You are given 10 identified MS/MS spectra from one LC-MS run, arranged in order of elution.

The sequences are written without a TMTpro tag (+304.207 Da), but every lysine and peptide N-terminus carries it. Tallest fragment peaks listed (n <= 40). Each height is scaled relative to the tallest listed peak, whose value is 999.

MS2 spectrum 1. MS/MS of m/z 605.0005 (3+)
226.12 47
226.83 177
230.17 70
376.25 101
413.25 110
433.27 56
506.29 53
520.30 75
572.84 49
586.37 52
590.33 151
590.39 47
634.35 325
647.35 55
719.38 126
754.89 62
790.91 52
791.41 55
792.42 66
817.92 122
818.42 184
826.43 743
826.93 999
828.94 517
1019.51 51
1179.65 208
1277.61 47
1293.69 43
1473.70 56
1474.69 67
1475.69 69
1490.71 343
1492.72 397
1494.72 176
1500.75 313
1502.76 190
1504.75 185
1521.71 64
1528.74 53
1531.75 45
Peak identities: 376.25 b(1), 413.25 y(4)++, 433.27 b(2), 520.30 b(3), 590.33 y(7)++, 590.39 y(2)-NH3, 634.35 b(4), 647.35 y(8)++, 719.38 y(10)++, 1179.65 y(7), 1293.69 y(8)
What it could be: {"AGSNPQESMKR": "firm"}
Formula: C63[13C]14H131N19[15N]4O24S
Monoisotopic mass: 1811.9809 Da
Precursor error: -0.7 ppm
Matched intensity: 20%
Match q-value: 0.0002
From protein: TadB protein (TadB, Q6MRH4)
Protein's organism: Bdellovibrio bacteriovorus
Observed mass: 1811.980 Da
Stretches of unproven order: P5-E7, S8-R11

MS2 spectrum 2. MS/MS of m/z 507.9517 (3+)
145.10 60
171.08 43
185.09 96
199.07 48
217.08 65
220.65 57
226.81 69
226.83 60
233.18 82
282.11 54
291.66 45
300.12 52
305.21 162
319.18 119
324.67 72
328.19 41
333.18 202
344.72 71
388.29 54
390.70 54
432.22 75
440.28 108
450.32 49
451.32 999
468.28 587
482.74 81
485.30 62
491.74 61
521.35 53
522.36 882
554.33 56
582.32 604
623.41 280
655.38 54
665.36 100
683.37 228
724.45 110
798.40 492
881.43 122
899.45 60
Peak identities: 199.07 internal-TD-H2O, 217.08 internal-TD, 305.21 cleaved tag, 440.28 a(1), 451.32 y(1), 468.28 b(1), 522.36 y(2), 554.33 a(2), 582.32 b(2), 623.41 y(3), 655.38 a(3), 665.36 b(3)-H2O, 683.37 b(3), 724.45 y(4), 798.40 b(4), 881.43 b(5)-H2O, 899.45 b(5)
What it could be: {"YNTDTTAK": "firm"}
Formula: C54[13C]14H110N12[15N]4O22
Monoisotopic mass: 1520.8332 Da
Precursor error: +0.1 ppm
Matched intensity: 75%
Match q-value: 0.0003
From protein: Putative regulator for granula-associated protein (Bd0223, Q6MR75)
Protein's organism: Bdellovibrio bacteriovorus
Observed mass: 1520.833 Da
Stretches of unproven order: none

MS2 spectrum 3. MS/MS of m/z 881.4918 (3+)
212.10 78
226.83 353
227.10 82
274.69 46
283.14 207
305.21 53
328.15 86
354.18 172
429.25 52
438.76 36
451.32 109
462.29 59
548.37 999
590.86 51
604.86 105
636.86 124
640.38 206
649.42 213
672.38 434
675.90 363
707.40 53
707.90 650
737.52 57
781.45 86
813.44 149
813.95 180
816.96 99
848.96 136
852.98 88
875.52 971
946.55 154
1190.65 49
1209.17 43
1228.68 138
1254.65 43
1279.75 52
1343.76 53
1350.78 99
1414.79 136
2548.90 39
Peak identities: 212.10 internal-PN, 227.10 internal-PE, 274.69 y(2)++, 283.14 internal-APN, 305.21 cleaved tag, 328.15 internal-PET, 354.18 internal-AAPN, 429.25 y(5)-H2O++, 451.32 y(1), 462.29 b(3)++, 548.37 y(2), 636.86 b(6)++, 649.42 y(3), 672.38 b(7)++, 707.90 b(8)++, 737.52 b(1), 813.44 b(10)++, 813.95 b(10)++ 13C, 848.96 b(11)++, 875.52 y(5), 946.55 y(6), 1228.68 y(9), 1279.75 b(7)-CH4SO, 1343.76 b(7), 1350.78 b(8)-CH4SO, 1414.79 b(8)
What it could be: {"KGEM(+15.99)TTAAPNAAPETPK": "firm"}
Formula: C96[13C]21H195N23[15N]6O36S
Monoisotopic mass: 2641.4567 Da
Precursor error: -1.2 ppm
Matched intensity: 77%
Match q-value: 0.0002
From protein: FecR protein domain-containing protein (Bd2642, Q6MJX4)
Protein's organism: Bdellovibrio bacteriovorus
Observed mass: 2641.454 Da
Stretches of unproven order: G2-E3, M4-T6, P9-N10, P13-E14

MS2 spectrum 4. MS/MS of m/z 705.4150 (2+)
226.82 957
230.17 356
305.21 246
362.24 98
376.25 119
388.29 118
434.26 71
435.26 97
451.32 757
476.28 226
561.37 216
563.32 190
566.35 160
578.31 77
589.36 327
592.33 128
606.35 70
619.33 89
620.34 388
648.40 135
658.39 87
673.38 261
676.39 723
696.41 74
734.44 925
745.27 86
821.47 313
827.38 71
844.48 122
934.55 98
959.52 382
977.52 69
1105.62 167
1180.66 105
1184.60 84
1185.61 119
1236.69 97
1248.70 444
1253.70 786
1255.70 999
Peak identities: 305.21 cleaved tag, 362.24 b(1), 451.32 y(1), 476.28 b(2), 561.37 a(3), 566.35 y(2), 589.36 b(3), 648.40 a(4), 658.39 b(4)-H2O, 676.39 b(4), 696.41 parent-H2O++, 734.44 y(4), 821.47 y(5), 844.48 b(6), 934.55 y(6), 959.52 b(7)
What it could be: {"GNLSPADK": "firm"}
Formula: C49[13C]14H106N12[15N]4O19
Monoisotopic mass: 1408.8171 Da
Precursor error: -1.2 ppm
Matched intensity: 45%
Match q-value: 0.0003
From protein: Probable outer membrane protein (ompA, Q6MK00)
Protein's organism: Bdellovibrio bacteriovorus
Observed mass: 1408.815 Da
Stretches of unproven order: P5-A6

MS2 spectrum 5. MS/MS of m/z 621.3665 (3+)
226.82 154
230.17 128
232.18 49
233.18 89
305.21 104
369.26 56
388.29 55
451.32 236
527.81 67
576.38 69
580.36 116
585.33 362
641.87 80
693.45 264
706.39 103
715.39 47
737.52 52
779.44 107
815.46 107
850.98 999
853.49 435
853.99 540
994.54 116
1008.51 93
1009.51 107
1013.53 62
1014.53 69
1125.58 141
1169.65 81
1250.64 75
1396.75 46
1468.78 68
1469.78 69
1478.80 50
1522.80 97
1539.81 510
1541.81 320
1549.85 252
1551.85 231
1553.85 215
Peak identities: 305.21 cleaved tag, 369.26 b(1)++, 451.32 y(1), 527.81 b(4)++, 580.36 y(2), 585.33 b(5)++, 641.87 b(6)++, 693.45 y(3), 706.39 b(7)++, 737.52 b(1), 994.54 y(6), 1125.58 y(7), 1169.65 b(5)
What it could be: {"KMGEDLEK": "firm"}
Formula: C63[13C]21H143N13[15N]6O24S
Monoisotopic mass: 1861.0801 Da
Precursor error: -1.3 ppm
Matched intensity: 26%
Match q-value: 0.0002
From protein: OmpH protein (ompH, Q6MMX8)
Protein's organism: Bdellovibrio bacteriovorus
Observed mass: 1861.078 Da
Stretches of unproven order: G3-E4

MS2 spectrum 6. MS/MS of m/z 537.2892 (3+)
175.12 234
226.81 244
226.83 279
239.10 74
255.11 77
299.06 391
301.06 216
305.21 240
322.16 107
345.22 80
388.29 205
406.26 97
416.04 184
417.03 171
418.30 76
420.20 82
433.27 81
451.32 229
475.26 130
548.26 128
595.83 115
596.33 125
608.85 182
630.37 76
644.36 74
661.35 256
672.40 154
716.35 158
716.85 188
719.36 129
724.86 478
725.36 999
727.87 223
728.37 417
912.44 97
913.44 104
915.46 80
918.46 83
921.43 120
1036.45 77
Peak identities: 175.12 y(1), 305.21 cleaved tag, 345.22 b(3)++, 418.30 b(1), 420.20 y(3), 475.26 b(5)++, 548.26 y(4), 595.83 b(7)++, 596.33 b(7)++ 13C, 661.35 y(5), 672.40 b(3)-NH3, 921.43 y(7), 1036.45 y(8)
What it could be: {"IRDMEIQMNR": "firm"}
Formula: C60[13C]7H117N19[15N]2O20S2
Monoisotopic mass: 1608.8401 Da
Precursor error: +3.5 ppm
Matched intensity: 24%
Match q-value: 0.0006
From protein: histidine kinase (Bd3613, Q6MHD7)
Protein's organism: Bdellovibrio bacteriovorus
Observed mass: 1608.846 Da
Stretches of unproven order: M4-E5, M8-N9

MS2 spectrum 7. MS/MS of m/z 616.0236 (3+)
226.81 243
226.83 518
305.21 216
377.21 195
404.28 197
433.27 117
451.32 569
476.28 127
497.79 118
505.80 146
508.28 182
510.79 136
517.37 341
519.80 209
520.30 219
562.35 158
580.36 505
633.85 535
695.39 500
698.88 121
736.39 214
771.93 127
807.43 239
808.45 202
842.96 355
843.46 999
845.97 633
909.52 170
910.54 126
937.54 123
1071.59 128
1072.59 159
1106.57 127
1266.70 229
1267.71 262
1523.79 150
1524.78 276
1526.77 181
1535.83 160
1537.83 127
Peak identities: 305.21 cleaved tag, 377.21 b(3)++, 451.32 y(1), 510.79 b(6)-H2O++, 519.80 b(6)++, 520.30 b(6)++ 13C, 562.35 y(2)-H2O, 580.36 y(2), 633.85 b(8)++, 695.39 y(3), 736.39 b(3)-NH3, 807.43 b(4)-NH3, 909.52 y(5), 937.54 b(5), 1266.70 b(8), 1267.71 b(8) 13C
What it could be: {"RYEALTLDEK": "firm"}
Formula: C70[13C]14H138N16[15N]4O25
Monoisotopic mass: 1845.0493 Da
Precursor error: -0.2 ppm
Matched intensity: 43%
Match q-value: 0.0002
From protein: Molecular chaperone, Hsp70 family (hsp, Q6MI83)
Protein's organism: Bdellovibrio bacteriovorus
Observed mass: 1845.049 Da
Stretches of unproven order: R1-E3, A4-L5

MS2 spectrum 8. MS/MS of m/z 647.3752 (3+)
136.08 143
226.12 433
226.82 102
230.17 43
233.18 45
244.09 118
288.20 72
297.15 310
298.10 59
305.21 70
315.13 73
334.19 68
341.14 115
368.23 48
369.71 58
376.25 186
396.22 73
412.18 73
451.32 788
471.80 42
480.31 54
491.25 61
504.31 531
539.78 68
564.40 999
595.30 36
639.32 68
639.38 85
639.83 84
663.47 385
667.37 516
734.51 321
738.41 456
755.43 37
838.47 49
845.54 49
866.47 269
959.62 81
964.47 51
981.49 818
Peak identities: 136.08 imm. Y, 226.12 internal-PQ, 244.09 internal-QD, 297.15 internal-PQA, 305.21 cleaved tag, 315.13 internal-AQD, 341.14 internal-QDP, 376.25 b(1), 396.22 internal-PQAV, 412.18 internal-AQDP, 451.32 y(1), 471.80 y(6)-NH3++, 480.31 y(6)++, 504.31 b(2), 564.40 y(2), 639.38 a(3), 663.47 y(3), 667.37 b(3), 734.51 y(4), 738.41 b(4), 838.47 a(5), 845.54 y(5)-NH3, 866.47 b(5), 959.62 y(6), 964.47 b(6)-NH3, 981.49 b(6)
What it could be: {"AQYAQDPQAVLK": "firm"}
Formula: C75[13C]14H144N18[15N]4O25
Monoisotopic mass: 1939.1024 Da
Precursor error: +0.7 ppm
Matched intensity: 89%
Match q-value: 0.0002
From protein: Tryptophan--tRNA ligase (trpS, Q6MQG1)
Protein's organism: Bdellovibrio bacteriovorus
Observed mass: 1939.104 Da
Stretches of unproven order: P7-Q8

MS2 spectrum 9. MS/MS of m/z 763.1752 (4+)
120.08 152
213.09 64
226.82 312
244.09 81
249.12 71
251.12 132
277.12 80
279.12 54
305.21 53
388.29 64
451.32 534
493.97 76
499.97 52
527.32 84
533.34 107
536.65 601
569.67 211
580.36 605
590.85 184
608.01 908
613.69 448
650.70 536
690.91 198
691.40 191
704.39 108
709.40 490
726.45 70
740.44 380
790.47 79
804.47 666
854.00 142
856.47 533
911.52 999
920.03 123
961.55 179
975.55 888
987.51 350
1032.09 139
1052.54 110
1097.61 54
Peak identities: 120.08 imm. F, 244.09 internal-DQ, 249.12 internal-FE-CO, 251.12 internal-MF-CO, 277.12 internal-FE, 279.12 internal-MF, 305.21 cleaved tag, 451.32 y(1), 493.97 b(8)+++, 533.34 b(4)++, 536.65 b(9)+++, 569.67 b(10)+++, 580.36 y(2), 590.85 b(5)++, 608.01 b(11)+++, 650.70 b(12)+++, 690.91 b(7)++, 709.40 y(3), 740.44 b(8)++, 804.47 b(9)++, 854.00 b(10)++, 856.47 y(4), 911.52 b(11)++, 975.55 b(12)++, 987.51 y(5), 1032.09 b(13)++, 1097.61 b(14)++
What it could be: {"KRGDDVTVQVDQIMFEEK": "firm"}
Formula: C115[13C]21H224N28[15N]6O41S
Monoisotopic mass: 3048.6736 Da
Precursor error: -0.6 ppm
Matched intensity: 83%
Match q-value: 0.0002
From protein: 30S ribosomal protein S1 (B9G79_12765, A0A1Z3NA98)
Protein's organism: Bdellovibrio bacteriovorus
Observed mass: 3048.672 Da
Stretches of unproven order: K1-D4, V6-T7

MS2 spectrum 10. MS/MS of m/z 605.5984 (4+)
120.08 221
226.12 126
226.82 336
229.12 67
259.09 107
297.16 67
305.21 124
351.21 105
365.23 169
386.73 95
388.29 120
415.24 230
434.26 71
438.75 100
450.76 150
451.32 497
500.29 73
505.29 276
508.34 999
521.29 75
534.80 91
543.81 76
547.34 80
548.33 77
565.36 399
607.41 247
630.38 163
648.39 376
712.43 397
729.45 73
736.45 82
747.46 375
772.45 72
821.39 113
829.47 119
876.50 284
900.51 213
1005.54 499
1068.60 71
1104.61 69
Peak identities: 226.12 internal-PAG, 297.16 internal-PAGA, 305.21 cleaved tag, 451.32 y(1), 505.29 b(2), 508.34 y(2), 607.41 y(3), 736.45 y(4), 772.45 b(5), 829.47 b(6), 900.51 b(7), 1068.60 b(9)-H2O
What it could be: {"AEVPAGAVSLLQGDAEVGK": "good"}
Formula: C94[13C]14H181N23[15N]4O34
Monoisotopic mass: 2418.3615 Da
Precursor error: +1.2 ppm
Matched intensity: 37%
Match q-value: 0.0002
From protein: 2-hydroxymuconic semialdehyde dehydrogenase (Bd0581, Q6MQ98)
Protein's organism: Bdellovibrio bacteriovorus
Observed mass: 2418.364 Da
Stretches of unproven order: A1-E2, V3-A5, V8-A15

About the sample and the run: Derived from Bdellovibrio bacteriovorus HD100. Conditions of this sample: strain: HD100 and K-12 MG1655; material: cell pellet; genotype: wild type; medium: Ca/HEPES buffer. Digestion enzyme: trypsin. Instrument = Orbitrap Fusion Lumos.